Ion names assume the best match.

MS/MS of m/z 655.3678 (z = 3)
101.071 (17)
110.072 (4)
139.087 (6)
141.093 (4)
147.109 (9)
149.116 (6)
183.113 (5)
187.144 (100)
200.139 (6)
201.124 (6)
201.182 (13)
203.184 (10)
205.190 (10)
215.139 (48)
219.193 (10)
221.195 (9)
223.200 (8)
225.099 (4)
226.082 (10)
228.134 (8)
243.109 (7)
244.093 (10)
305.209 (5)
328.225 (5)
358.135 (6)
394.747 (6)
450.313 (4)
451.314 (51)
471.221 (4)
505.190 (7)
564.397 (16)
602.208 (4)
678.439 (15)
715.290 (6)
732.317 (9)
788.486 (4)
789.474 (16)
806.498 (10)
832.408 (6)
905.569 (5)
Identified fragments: y1 (451.314); y2 (564.397); y3 (678.439); y4 (806.498); y5 (905.569); b2 (215.139); b3 (328.225); b8 (832.408); y4-H2O (788.486); y4-NH3 (789.474); a2 (187.144); internal-IS-H2O (183.113); internal-NL-CO (200.139); internal-IS (201.124); internal-NE-H2O (226.082); internal-NL (228.134); internal-QN (243.109); internal-NE (244.093); internal-NEN (358.135); internal-NENL (471.221); imm Q (101.071); tag ion (305.209)
Best hit: TLISSSNENLVQNLK[+304.2054]
How sure: almost certain
Competing matches: none close
Elemental formula: C77[13C]7H146N23[15N]O29 | Monoisotopic mass: 1963.0893 Da | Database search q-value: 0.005 | Protein: Lipid-binding serum glycoprotein N-terminal domain-containing protein (LOC102171351, A0A452DYF3) | Protein positions: 137-151

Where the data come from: The sample was sourced from Capra hircus. Experimental condition: strain: Anhui white goat; material: ovary; itraq mix: prepubertal and pubertal ovaries. Digestion was done with trypsin. Data acquired on Q Exactive HF.